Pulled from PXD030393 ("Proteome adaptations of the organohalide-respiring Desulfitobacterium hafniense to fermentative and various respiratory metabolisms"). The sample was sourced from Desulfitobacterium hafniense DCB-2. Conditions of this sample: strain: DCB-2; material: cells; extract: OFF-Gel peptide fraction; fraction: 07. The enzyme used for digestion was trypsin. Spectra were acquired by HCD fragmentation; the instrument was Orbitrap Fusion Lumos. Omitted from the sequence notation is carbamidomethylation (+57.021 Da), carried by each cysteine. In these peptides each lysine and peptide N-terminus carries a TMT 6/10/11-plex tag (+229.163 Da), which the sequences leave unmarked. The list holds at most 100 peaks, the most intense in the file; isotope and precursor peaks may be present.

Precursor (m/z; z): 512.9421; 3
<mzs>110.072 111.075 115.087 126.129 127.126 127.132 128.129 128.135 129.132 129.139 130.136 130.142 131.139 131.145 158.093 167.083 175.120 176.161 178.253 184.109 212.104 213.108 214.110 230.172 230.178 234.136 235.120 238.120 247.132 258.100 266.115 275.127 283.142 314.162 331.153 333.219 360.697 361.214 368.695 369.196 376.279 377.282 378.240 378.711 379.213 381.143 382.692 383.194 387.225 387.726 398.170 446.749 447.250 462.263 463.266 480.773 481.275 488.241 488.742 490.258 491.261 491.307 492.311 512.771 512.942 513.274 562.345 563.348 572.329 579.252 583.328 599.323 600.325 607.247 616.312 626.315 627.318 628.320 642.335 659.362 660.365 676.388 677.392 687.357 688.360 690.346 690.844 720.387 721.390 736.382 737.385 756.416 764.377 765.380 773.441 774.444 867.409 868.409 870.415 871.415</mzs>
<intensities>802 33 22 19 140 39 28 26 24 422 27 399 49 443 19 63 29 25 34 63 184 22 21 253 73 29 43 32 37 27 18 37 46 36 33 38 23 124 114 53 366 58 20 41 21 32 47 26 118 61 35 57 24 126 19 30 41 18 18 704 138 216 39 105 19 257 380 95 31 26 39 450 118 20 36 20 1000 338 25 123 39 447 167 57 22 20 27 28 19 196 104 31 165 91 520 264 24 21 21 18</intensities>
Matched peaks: 376.279 -> y1 +K, 491.307 -> y2 +D, 562.345 -> y3 +A, 676.388 -> y4 +N, 773.441 -> y5 +P, 387.225 -> y5^2, 361.214 -> b1 +M, 490.258 -> b2 +E, 627.318 -> b3 +H, 314.162 -> b3^2, 764.377 -> b4 +H, 382.692 -> b4^2, 488.241 -> b6^2 +PN, 659.362 -> y4-NH3, 756.416 -> y5-NH3, 378.711 -> y5-NH3^2, 446.749 -> y6-H2O^2, 333.219 -> a1, 462.263 -> a2, 599.323 -> a3, 736.382 -> a4, 512.942 -> precursor^3, 184.109 -> int. PN-CO, 212.104 -> int. PN, 235.120 -> int. HP, 247.132 -> int. HH-CO, 275.127 -> int. HH, 283.142 -> int. PNA, 398.170 -> int. PNAD, 110.072 -> immonium H, 230.172 -> whole tag, 126.129 -> tag reporter, 127.126 -> tag reporter, 127.132 -> tag reporter, 128.129 -> tag reporter, 128.135 -> tag reporter, 129.132 -> tag reporter, 129.139 -> tag reporter, 130.136 -> tag reporter, 130.142 -> tag reporter, 131.139 -> tag reporter, 131.145 -> tag reporter, 111.075 -> immonium H 13C, 213.108 -> int. PN 13C, 377.282 -> y1 13C, 379.213 -> y5-NH3^2 13C, 383.194 -> b4^2 13C, 387.726 -> y5^2 13C, 447.250 -> y6-H2O^2 13C, 463.266 -> a2 13C, 488.742 -> b6^2 13C, 491.261 -> b2 13C, 492.311 -> y2 13C, 563.348 -> y3 13C, 600.325 -> a3 13C, 628.320 -> b3 13C, 660.365 -> y4-NH3 13C, 677.392 -> y4 13C, 737.385 -> a4 13C, 765.380 -> b4 13C, 774.444 -> y5 13C
Potential peptides:
1. MEHHPNADK [secure]
Error: +8.1 ppm
Intensity explained: 87%
Species: Desulfitobacterium hafniense
Measured neutral mass: 1535.804 Da